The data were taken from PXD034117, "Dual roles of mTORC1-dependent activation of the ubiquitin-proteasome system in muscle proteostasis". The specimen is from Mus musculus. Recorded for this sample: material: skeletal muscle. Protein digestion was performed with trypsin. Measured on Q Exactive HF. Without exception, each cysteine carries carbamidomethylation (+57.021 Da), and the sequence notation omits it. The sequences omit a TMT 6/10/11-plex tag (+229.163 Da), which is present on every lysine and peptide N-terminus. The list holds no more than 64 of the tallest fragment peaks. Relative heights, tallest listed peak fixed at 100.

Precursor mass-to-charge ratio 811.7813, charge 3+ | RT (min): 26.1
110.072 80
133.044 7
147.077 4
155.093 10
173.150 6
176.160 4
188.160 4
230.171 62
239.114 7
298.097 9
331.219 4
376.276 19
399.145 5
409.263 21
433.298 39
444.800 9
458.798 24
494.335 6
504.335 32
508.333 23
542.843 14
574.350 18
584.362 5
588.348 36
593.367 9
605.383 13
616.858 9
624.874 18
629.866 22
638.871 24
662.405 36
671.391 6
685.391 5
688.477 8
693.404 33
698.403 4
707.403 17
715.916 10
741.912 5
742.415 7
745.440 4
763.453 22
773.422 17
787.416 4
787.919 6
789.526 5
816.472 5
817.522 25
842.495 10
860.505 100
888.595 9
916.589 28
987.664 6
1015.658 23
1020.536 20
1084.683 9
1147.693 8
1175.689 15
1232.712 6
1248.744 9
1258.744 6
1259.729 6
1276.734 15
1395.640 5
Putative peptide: TKEVVCTHCPTGTAGK
Confidence: 99%
PTMs: only the fixed ones
Formula: C95[13C]12H180N25[15N]3O31S2
Calculated monoisotopic mass: 2432.3124 Da
Precursor mass error: +4.0 ppm
Share of listed intensity explained: 77%
Bonds covered: 15 of 15
Protein match: Laminin subunit gamma-1 (Lamc1, P02468)
Precursor neutral mass: 2432.322 Da
Peak identities: 110.072: H immonium; 133.044: C(cam) immonium; 230.171: intact tag; 239.114: internal TH; 298.097: internal HC; 331.219: b1+; 376.276: y1+; 399.145: internal CTH; 409.263: b3++; 433.298: y2+; 458.798: b4++; 504.335: y3+; 508.333: b5++; 588.348: b6++; 605.383: y4+; 629.866: b7-H2O++; 638.871: b7++; 662.405: y5+; 688.477: b2+; 698.403: b8-H2O++; 707.403: b8++; 745.440: y6-H2O+; 763.453: y6+; 787.416: b9++; 787.919: b9++ isotope; 789.526: a3+; 817.522: b3+; 842.495: y7-H2O+; 860.505: y7+; 888.595: a4+; 916.589: b4+; 987.664: a5+; 1015.658: b5+; 1020.536: y8+; 1147.693: a6+; 1175.689: b6+; 1248.744: a7+; 1276.734: b7+